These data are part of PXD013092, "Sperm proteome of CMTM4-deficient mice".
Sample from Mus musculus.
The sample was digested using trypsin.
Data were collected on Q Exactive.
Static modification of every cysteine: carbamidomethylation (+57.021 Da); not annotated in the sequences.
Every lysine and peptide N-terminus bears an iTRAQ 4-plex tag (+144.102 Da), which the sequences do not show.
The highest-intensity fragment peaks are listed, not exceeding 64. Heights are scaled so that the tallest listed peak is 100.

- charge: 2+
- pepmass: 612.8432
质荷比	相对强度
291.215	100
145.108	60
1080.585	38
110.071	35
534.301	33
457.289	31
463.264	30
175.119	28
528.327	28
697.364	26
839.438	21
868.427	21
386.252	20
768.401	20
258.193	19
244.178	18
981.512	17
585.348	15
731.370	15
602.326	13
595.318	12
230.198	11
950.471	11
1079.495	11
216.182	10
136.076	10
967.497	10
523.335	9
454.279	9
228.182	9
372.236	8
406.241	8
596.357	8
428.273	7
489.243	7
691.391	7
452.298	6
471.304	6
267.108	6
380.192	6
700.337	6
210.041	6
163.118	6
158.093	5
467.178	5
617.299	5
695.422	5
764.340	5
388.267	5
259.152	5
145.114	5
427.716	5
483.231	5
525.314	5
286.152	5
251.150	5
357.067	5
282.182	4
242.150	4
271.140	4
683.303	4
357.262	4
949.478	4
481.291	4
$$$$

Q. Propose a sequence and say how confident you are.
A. LQAAYAGDK
How sure: firm

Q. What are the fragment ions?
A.
- immonium Y, 136.076
- tag ion, 145.108
- a1, 230.198
- b1, 258.193
- internal QAA, 271.140
- y1, 291.215
- b2, 386.252
- y2, 406.241
- b3, 457.289
- y3, 463.264
- b4, 528.327
- y4, 534.301
- b5, 691.391
- y5, 697.364
- y6, 768.401
- y7, 839.438
- y8-18, 949.478
- y8-17, 950.471
- y8, 967.497